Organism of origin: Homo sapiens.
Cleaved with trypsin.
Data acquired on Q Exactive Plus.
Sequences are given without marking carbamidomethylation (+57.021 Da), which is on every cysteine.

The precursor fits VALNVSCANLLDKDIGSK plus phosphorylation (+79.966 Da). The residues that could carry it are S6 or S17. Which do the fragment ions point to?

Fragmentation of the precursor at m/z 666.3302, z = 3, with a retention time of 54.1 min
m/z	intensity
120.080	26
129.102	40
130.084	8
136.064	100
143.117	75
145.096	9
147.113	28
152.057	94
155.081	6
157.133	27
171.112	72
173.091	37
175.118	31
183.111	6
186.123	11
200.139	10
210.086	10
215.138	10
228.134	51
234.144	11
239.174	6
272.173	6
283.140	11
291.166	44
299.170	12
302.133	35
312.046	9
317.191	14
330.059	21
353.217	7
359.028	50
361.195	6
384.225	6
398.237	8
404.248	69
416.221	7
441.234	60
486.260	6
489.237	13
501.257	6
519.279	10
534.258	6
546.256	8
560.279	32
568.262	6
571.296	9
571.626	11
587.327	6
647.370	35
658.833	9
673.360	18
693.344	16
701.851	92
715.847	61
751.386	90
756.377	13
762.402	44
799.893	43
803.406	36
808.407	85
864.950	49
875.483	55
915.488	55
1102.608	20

Localization to S6 is in line with y4+ at 404.248, y7+ at 762.402 and y8+ at 875.483; localization to S17 is not. So it is S6: VALNVS[Phospho]CANLLDKDIGSK.

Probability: 99%
Matched peaks: {"y13-H3PO4++": 701.851, "y14-H3PO4++": 751.386, "y15-H3PO4++": 808.407, "a2+": 143.117, "b2+": 171.112, "y4+": 404.248, "y8+": 875.483, "internal LN": 228.134, "y16-H3PO4++": 864.950, "y7+": 762.402, "y3+": 291.166, "y1-H2O+": 129.102, "y6+": 647.370, "y1+": 147.113, "y10+": 1102.608, "internal ALN": 299.170, "y2+": 234.144, "y5+": 519.279, "internal LN-CO": 200.139, "y12-NH3++": 658.833, "b4+": 398.237, "y11++": 587.327}